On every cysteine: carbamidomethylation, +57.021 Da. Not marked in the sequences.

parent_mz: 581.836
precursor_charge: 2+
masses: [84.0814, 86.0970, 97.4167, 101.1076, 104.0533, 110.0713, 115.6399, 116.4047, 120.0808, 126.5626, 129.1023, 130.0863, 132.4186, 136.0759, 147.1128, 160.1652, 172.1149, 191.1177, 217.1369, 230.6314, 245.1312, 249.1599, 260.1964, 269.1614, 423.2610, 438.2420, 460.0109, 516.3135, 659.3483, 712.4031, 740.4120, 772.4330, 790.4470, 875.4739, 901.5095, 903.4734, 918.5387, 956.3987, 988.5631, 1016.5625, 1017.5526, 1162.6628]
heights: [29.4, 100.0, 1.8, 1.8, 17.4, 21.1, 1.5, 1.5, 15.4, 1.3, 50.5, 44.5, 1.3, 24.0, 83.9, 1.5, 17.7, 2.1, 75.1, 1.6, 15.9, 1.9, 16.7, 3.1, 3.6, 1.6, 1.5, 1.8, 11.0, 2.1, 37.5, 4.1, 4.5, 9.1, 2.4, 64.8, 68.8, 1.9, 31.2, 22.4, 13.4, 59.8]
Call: MLPRLEYIK
Est. probability: 0.99
Formula: C54H91N13O13S; Calculated monoisotopic mass: 1161.6580 Da
Explained peaks:
84.08,K-NH3 immonium
86.10,L/I immonium
101.11,K immonium
104.05,M immonium
129.10,y1-H2O
130.09,y1-NH3
136.08,Y immonium
147.11,y1
217.14,a2
245.13,b2
260.20,y2
423.26,y3
516.31,y8++
659.35,int(PRLEY)
740.41,b6
772.43,int(PRLEYI)
875.47,a7
901.51,y7-NH3
903.47,b7
918.54,y7
988.56,a8
1016.56,b8
1162.66,p

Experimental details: Sample source (organism): Nitrososphaera viennensis EN76. Recorded for this sample: strain: EN76; material: cells; treatment: copper limitation (TETA chelator); time: 13 days; extract: TRIzol protein extract. Proteolytic enzyme: trypsin. These spectra were measured on Q Exactive Plus. Fragment peaks have been charge-reduced to 1+ wherever their charge could be determined.